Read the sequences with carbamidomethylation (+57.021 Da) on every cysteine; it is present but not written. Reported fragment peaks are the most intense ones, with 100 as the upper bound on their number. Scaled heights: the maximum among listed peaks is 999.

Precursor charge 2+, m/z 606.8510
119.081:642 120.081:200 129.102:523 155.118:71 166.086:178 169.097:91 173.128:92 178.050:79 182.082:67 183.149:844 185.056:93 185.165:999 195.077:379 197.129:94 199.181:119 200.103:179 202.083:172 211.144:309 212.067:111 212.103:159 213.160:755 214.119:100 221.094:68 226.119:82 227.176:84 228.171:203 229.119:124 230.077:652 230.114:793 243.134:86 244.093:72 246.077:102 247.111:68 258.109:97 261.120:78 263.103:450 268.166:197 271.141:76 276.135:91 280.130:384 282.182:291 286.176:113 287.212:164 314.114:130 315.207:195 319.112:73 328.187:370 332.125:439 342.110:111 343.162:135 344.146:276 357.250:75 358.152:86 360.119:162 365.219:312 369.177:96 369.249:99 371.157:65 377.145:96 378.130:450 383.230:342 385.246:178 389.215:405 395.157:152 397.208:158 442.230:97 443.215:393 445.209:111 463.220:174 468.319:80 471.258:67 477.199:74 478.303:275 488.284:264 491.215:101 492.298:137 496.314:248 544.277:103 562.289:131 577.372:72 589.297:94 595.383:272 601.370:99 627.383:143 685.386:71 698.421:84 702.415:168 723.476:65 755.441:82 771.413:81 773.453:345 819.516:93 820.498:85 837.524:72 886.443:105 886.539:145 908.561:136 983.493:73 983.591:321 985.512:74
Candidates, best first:
1. TQPIATIVKNAG (confident)
Modified residues: none
Molecular formula: C53H93N15O17
Precursor mass error: +0.0 ppm
Backbone bonds with an ion: 8 of 11
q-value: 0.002
Protein match: Chaperonin homolog Hsp-60, mitochondrial (hsp-60, P50140)
Residues: 464-475
Neutral mass: 1211.687 Da
Residues the ladder does not order: T1-Q2, N10-G12
Assigned peaks: 230.11 (b(2)); 389.22 (y(4)); 773.45 (y(8)); 983.59 (y(10)); 488.28 (y(5)); 702.42 (y(7)); 212.10 (b(2)-H2O); 886.54 (y(9)); 492.30 (y(10)^2); 601.37 (y(6)); 755.44 (y(8)-H2O); 261.12 (y(3)); 244.09 (y(3)-NH3); 685.39 (y(7)-NH3); 471.26 (y(5)-NH3)

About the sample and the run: The sample was obtained from Caenorhabditis elegans. Experimental condition: strain: syp-4::ha(ie29); gfp::cosa-1(meIs8); genotype: HA-tagged SYP-4, GFP-tagged COSA-1; material: meiotic nuclei from germline; time: young adult (48 hours after L1); medium: peptone-enriched nematode growth medium with E. coli OP50; treatment: bait: anti-HA antibody (SYP-4::HA); extract: anti-HA immunoprecipitation, in-gel digestion. Proteolysis: chymotrypsin.